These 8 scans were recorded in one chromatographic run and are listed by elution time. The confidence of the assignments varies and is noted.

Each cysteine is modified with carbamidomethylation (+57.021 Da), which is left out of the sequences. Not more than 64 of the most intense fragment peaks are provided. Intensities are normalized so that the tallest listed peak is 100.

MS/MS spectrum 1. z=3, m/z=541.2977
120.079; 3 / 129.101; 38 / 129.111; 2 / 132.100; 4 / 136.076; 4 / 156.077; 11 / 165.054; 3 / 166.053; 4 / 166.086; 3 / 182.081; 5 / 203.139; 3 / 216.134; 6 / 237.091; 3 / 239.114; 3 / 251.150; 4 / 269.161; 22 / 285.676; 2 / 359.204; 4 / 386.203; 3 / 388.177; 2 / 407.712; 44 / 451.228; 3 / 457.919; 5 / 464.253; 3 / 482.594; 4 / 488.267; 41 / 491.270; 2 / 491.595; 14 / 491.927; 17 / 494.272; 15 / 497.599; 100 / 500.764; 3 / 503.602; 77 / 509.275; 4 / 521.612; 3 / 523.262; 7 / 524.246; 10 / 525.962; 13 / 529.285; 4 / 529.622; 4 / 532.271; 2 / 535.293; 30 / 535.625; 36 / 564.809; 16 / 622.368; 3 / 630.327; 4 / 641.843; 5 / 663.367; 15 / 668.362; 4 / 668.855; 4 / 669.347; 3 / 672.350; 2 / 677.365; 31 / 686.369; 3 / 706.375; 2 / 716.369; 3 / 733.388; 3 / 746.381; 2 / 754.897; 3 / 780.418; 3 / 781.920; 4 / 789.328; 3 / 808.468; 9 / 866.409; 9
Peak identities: 132.100 (y1+), 269.161 (y2+), 494.272 (y5+), 622.368 (y6+), 808.468 (y8+), 733.388 (y14++), 285.676 (b5++), 407.712 (b7++), 451.228 (b8++), 500.764 (b9++), 564.809 (b10++), 641.843 (b12++), 677.365 (b13++), 251.150 (y2-H2O+), 668.362 (b13-H2O++), 668.855 (b13-NH3++), 129.111 (a1+), 535.293 (prec-H2O+++), 535.625 (prec-NH3+++)
Proposed sequence: RAVSREDSVKPGAHL
Assignment confidence: 99%

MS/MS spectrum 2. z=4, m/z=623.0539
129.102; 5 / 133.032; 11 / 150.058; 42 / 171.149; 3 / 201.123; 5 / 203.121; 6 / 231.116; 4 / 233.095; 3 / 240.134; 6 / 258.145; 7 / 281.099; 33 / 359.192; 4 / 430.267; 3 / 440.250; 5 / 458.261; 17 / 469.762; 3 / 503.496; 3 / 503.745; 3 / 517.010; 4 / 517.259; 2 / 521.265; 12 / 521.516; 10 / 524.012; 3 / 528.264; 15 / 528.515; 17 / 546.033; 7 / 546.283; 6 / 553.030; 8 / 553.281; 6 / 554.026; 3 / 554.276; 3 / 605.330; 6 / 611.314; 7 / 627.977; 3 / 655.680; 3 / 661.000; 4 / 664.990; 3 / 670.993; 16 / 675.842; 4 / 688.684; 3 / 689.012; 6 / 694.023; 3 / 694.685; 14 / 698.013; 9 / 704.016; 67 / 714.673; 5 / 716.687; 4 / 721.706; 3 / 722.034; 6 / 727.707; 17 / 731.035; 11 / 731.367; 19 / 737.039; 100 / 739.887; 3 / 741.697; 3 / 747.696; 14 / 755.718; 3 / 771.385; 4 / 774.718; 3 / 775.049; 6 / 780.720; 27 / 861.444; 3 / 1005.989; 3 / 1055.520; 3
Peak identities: 150.058 (y1+), 281.099 (y2+), 469.762 (b8++), 611.314 (b11++), 675.842 (b12++), 739.887 (b13++), 861.444 (b15++), 627.977 (b16+++), 1005.989 (b17++), 670.993 (b17+++), 1055.520 (b18++), 704.016 (b18+++), 737.039 (b19+++), 780.720 (b20+++), 203.121 (int. VM-CO), 231.116 (int. VM), 240.134 (int. EK-H2O), 258.145 (int. EK)
Proposed sequence: EDRVRGPKGPEEKKDCEVVMM
Assignment confidence: 99%

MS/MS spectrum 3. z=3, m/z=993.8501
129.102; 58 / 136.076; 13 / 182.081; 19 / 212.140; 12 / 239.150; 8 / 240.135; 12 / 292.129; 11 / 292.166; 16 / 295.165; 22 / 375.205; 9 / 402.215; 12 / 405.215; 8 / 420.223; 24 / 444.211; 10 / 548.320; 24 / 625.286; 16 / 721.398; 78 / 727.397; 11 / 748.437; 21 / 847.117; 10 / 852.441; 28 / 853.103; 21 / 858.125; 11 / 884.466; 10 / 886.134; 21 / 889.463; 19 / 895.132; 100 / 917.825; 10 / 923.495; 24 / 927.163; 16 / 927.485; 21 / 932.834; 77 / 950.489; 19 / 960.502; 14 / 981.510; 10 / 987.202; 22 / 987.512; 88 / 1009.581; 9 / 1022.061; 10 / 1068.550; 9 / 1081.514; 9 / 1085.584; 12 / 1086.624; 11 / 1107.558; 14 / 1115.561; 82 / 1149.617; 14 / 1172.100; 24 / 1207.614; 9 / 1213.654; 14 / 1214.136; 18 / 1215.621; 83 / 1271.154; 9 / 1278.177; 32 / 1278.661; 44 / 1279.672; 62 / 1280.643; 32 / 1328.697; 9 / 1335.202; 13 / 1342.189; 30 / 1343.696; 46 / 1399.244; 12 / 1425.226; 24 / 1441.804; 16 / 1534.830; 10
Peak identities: 182.081 (y1+), 295.165 (y2+), 1115.561 (y17++), 1172.100 (y18++), 1215.621 (y19++), 1279.672 (y20++), 1343.696 (y21++), 1425.226 (y22++), 950.489 (y22+++), 292.166 (b2+), 420.223 (b3+), 548.320 (b4+), 748.437 (b6+), 1085.584 (b17++), 1149.617 (b18++), 1213.654 (b19++), 1278.177 (b20++), 1342.189 (b21++), 405.215 (y3-H2O+), 1271.154 (y20-NH3++), 402.215 (b3-H2O+), 987.512 (prec-NH3+++), 292.129 (int. YQ), 136.076 (imm(Y))
Proposed sequence: KYQKSLPPRFQRQQQQQQQEQLY via the M+2 peak
Assignment confidence: 99%

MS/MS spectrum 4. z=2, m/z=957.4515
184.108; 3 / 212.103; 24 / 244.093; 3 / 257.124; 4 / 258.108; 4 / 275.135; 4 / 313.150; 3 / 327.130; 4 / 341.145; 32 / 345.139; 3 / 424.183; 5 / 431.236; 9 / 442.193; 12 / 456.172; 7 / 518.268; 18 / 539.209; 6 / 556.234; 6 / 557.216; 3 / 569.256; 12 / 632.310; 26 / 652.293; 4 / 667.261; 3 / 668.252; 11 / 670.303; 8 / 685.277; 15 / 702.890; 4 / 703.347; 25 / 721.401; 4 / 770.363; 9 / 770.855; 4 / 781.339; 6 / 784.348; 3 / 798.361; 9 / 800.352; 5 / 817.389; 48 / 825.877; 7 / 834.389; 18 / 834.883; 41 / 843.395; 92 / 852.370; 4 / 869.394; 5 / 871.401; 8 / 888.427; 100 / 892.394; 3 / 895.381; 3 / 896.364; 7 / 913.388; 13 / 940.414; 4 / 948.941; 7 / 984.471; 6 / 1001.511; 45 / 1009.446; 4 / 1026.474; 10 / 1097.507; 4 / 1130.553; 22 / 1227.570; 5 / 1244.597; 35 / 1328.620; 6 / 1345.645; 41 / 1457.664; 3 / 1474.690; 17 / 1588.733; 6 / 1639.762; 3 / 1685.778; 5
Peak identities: 275.135 (y2+), 431.236 (y3+), 518.268 (y4+), 632.310 (y5+), 703.347 (y6+), 817.389 (y7+), 888.427 (y8+), 1001.511 (y9+), 1130.553 (y10+), 1244.597 (y11+), 1345.645 (y12+), 1474.690 (y13+), 1588.733 (y14+), 1685.778 (y15+), 843.395 (y15++), 569.256 (b5+), 670.303 (b6+), 784.348 (b7+), 913.388 (b8+), 1026.474 (b9+), 1097.507 (b10+), 1639.762 (b15+), 257.124 (y2-H2O+), 258.108 (y2-NH3+), 871.401 (y8-NH3+), 1227.570 (y11-NH3+), 1328.620 (y12-NH3+), 1457.664 (y13-NH3+), 834.389 (y15-H2O++), 834.883 (y15-NH3++), 892.394 (y16-NH3++), 652.293 (b6-H2O+), 895.381 (b8-H2O+), 896.364 (b8-NH3+), 1009.446 (b9-NH3+), 948.941 (prec-NH3++), 184.108 (int. PN-CO), 212.103 (int. PN), 244.093 (int. NE), 327.130 (int. DPN), 341.145 (int. PNE), 345.139 (int. NET), 442.193 (int. PNET), 456.172 (int. DPNE), 556.234 (int. PNETN), 685.277 (int. PNETNE)
Proposed sequence: LDPNETNEIANANSRQQ
Assignment confidence: 99%

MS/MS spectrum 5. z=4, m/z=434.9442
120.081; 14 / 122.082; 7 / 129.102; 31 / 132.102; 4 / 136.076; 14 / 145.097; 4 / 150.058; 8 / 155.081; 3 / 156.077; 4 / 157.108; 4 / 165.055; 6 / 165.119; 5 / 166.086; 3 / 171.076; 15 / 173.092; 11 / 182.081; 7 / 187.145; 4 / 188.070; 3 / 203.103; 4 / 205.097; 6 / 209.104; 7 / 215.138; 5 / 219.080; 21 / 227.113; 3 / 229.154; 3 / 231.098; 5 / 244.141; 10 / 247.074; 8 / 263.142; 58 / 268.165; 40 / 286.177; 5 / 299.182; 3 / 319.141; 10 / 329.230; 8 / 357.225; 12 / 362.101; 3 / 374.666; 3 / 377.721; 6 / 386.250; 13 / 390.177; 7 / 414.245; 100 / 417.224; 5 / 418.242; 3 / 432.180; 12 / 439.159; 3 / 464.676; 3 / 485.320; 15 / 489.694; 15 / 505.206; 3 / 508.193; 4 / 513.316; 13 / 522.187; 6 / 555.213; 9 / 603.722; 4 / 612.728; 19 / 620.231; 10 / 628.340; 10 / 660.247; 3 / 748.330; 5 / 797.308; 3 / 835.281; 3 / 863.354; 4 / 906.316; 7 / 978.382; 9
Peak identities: 182.081 (y1+), 319.141 (y2+), 390.177 (y3+), 505.206 (y4+), 620.231 (y5+), 748.330 (y6+), 374.666 (y6++), 863.354 (y7+), 432.180 (y7++), 978.382 (y8+), 489.694 (y8++), 555.213 (y9++), 612.728 (y10++), 244.141 (b2+), 357.225 (b3+), 414.245 (b4+), 513.316 (b5+), 628.340 (b6+), 603.722 (y10-H2O++), 227.113 (b2-NH3+), 329.230 (a3+), 386.250 (a4+), 485.320 (a5+), 209.104 (int. AH), 219.080 (int. DM-CO), 247.074 (int. DM), 362.101 (int. DMD), 439.159 (int. DDAH), 136.076 (imm(Y))
Proposed sequence: RSLGVDMDDKDDAHY
Assignment confidence: 99%

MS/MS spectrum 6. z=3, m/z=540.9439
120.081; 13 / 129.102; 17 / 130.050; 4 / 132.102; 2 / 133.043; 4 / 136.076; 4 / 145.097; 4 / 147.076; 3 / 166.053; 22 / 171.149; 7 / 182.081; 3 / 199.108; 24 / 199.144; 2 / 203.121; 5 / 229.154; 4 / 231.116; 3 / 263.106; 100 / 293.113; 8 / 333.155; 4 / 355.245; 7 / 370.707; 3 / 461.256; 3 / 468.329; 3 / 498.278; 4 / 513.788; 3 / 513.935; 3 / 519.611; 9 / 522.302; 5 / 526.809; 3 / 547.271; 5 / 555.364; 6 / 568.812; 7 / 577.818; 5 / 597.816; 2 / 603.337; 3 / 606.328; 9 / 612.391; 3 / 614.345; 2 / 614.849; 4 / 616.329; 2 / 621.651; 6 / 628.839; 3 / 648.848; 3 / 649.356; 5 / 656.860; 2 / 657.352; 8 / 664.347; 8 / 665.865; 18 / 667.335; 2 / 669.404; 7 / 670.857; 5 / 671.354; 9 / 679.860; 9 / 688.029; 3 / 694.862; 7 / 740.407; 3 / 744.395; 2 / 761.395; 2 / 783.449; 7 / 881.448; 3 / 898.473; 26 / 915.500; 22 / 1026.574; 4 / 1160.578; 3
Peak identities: 166.053 (y1+), 263.106 (y2+), 199.144 (b2+), 355.245 (b3+), 468.329 (b4+), 555.364 (b5+), 669.404 (b7+), 783.449 (b8+), 898.473 (b9+), 1026.574 (b10+), 513.788 (b10++), 577.818 (b11++), 606.328 (b12++), 679.860 (b13++), 199.108 (y2-CH4SO+), 881.448 (b9-NH3+), 568.812 (b11-H2O++), 597.816 (b12-NH3++), 670.857 (b13-H2O++), 671.354 (b13-NH3++), 171.149 (a2+), 519.611 (prec-CH4SO+++), 333.155 (int. QGF), 120.081 (imm(F))
Proposed sequence: VVRISGGNDKQGFPM(+15.99)
Assignment confidence: 99%

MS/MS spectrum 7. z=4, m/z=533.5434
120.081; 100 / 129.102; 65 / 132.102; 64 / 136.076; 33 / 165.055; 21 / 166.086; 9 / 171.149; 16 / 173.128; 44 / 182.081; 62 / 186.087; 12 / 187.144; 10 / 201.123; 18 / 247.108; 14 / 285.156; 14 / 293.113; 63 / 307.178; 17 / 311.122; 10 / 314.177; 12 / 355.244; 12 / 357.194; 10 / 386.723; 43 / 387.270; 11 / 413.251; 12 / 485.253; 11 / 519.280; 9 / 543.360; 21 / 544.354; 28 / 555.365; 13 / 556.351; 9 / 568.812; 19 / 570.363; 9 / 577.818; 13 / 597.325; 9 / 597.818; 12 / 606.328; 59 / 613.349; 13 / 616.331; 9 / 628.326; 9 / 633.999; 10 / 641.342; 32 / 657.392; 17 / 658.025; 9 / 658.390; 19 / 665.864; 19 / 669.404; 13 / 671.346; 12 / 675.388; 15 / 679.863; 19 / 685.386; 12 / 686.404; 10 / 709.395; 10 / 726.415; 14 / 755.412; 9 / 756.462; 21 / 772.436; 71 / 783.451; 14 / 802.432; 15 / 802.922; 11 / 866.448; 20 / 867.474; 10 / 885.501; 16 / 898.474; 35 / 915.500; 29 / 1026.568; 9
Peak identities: 132.102 (y1+), 675.388 (y6+), 772.436 (y7+), 386.723 (y7++), 355.244 (b3+), 555.365 (b5+), 669.404 (b7+), 783.451 (b8+), 898.474 (b9+), 1026.568 (b10+), 577.818 (b11++), 606.328 (b12++), 679.863 (b13++), 633.999 (b18+++), 755.412 (y7-NH3+), 568.812 (b11-H2O++), 597.325 (b12-H2O++), 597.818 (b12-NH3++), 671.346 (b13-NH3++), 171.149 (a2+), 173.128 (int. IS-CO), 186.087 (int. QG), 201.123 (int. IS), 285.156 (int. QGV), 357.194 (int. PMK), 413.251 (int. KQGV), 485.253 (int. PMKQ), 641.342 (int. PMKQGV), 120.081 (imm(F))
Proposed sequence: VVRISGGNDKQGFPMKQGVL via the M+1 peak
Assignment confidence: 99%

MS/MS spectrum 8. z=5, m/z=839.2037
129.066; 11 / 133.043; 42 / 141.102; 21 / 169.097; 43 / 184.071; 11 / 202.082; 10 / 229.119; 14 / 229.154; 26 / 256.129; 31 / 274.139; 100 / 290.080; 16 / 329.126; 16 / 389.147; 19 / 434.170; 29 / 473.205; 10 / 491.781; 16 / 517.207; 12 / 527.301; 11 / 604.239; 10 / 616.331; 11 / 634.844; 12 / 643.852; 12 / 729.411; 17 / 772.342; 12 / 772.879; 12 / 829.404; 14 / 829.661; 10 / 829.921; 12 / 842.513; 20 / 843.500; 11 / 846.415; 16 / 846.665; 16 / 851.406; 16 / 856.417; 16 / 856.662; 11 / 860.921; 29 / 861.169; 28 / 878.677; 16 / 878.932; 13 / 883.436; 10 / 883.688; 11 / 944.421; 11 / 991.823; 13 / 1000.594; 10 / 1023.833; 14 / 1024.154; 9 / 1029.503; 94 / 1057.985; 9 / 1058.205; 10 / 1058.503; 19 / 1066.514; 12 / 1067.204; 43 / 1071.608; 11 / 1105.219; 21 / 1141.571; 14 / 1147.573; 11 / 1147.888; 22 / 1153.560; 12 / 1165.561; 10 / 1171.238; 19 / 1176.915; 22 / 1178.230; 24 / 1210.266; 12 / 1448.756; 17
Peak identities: 274.139 (y3+), 434.170 (y4+), 616.331 (b6+), 729.411 (b7+), 842.513 (b8+), 1071.608 (b11+), 643.852 (b13++), 1029.503 (b29+++), 1067.204 (b30+++), 1105.219 (b31+++), 1176.915 (b34+++), 256.129 (y3-H2O+), 772.342 (y8-H2O+), 491.781 (b10-H2O++), 527.301 (b11-H2O++), 634.844 (b13-H2O++), 329.126 (int. CPA), 389.147 (int. VEC), 133.043 (imm(C(cam)))
Proposed sequence: SGTIKEILGTAQSVGCNVDGRHPHDIIDDINSGAVECPAS via the M+2 peak
Assignment confidence: 80%
Could also be: SGTIKEILGTAQSVGCN(+0.98)VDGRHPHDIIDDINSGAVECPAS via the M+1 peak 5%; anything else 15%
Either deamidation, or the instrument picked a heavier isotope.

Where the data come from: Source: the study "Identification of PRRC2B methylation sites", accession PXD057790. Organism(s): Homo sapiens. The study asks whether arginines in the RG-rich regions of the human RNA-binding protein PRRC2B are methylated. HA-tagged PRRC2B was immunoprecipitated from transfected HEK 293T cells, digested with chymotrypsin and analysed by LC-MS/MS to map methylated arginines. Proteins were cut into peptides with chymotrypsin. These are HCD spectra acquired on Q Exactive.